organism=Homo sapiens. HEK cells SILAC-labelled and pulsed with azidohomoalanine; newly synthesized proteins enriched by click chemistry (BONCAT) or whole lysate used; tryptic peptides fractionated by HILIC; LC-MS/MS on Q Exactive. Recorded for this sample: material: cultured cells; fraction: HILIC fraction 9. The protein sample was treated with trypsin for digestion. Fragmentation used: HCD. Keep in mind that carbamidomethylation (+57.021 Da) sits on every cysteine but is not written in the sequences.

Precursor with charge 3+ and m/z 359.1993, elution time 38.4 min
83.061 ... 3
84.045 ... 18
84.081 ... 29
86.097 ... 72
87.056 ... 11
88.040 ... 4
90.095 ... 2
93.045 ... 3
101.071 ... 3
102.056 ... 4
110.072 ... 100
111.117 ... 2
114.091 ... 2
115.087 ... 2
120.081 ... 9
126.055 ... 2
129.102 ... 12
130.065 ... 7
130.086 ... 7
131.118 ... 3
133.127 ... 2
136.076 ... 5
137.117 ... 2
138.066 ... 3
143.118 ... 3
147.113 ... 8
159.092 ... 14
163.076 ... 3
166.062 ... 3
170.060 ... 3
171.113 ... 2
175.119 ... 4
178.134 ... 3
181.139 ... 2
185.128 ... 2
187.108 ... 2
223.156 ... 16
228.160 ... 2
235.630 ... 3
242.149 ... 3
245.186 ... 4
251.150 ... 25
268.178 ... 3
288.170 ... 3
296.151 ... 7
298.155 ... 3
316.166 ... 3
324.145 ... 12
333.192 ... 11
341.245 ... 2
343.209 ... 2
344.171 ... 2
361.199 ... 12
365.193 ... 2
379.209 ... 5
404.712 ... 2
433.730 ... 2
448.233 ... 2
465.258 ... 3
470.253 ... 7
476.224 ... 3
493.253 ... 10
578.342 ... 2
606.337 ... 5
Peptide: HLQNLHWK 0.99
Modified residues: none
Molecular formula: C50H74N16O11
Monoisotopic mass: 1074.5723 Da
Matched intensity: 79%
Neutral mass: 1074.576 Da
Ions assigned:
110.072  immonium H
86.097  immonium L/I
84.081  immonium K-NH3
251.150  b2
84.045  immonium Q-NH3
223.156  a2
159.092  immonium W
324.145  internal-HW
129.102  y1-H2O
361.199  b3-H2O
333.192  y2
87.056  immonium N
493.253  b4
147.113  y1
296.151  internal-HW-CO
470.253  y3
130.086  y1-NH3
606.337  b5
379.209  b3
316.166  y2-NH3
101.071  immonium Q
242.149  internal-LQ
465.258  a4
476.224  b4-NH3
235.630  y3^2
578.342  a5
404.712  y6-NH3^2
365.193  internal-NLH